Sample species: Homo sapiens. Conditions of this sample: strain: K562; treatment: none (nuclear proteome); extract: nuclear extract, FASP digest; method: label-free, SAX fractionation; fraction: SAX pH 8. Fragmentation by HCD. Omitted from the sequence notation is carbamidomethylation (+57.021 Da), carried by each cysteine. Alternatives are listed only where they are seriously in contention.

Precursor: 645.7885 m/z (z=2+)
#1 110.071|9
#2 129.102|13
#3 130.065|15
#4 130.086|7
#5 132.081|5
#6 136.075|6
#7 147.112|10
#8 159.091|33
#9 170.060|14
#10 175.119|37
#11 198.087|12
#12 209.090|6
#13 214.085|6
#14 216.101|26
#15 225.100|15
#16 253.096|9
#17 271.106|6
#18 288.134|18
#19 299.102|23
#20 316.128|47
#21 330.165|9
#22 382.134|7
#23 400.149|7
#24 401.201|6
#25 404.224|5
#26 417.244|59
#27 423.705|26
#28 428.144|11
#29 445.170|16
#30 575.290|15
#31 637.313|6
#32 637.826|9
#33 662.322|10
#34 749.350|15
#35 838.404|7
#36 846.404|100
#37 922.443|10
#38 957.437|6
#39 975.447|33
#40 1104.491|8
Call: WEEPSSGNGTAR
Probability correct: 0.99
Molecular formula: C53H79N17O21
Theoretical neutral mass: 1289.5636 Da
Error: -0.9 ppm
Share of listed intensity explained: 54%
Source protein: Protein RCC2 (RCC2, Q9P258)
Protein's organism: Homo sapiens
Precursor neutral mass: 1289.562 Da
Order taken from the database: G7-N8, G9-A11
Annotated peaks:
immonium W 159.091
y1 175.119
a2 288.134
b2 316.128
y4 404.224
y9++ 423.705
b3 445.170
y6 575.290
y7 662.322
y8 749.350
y9 846.404
y10-H2O 957.437
y10 975.447
y11 1104.491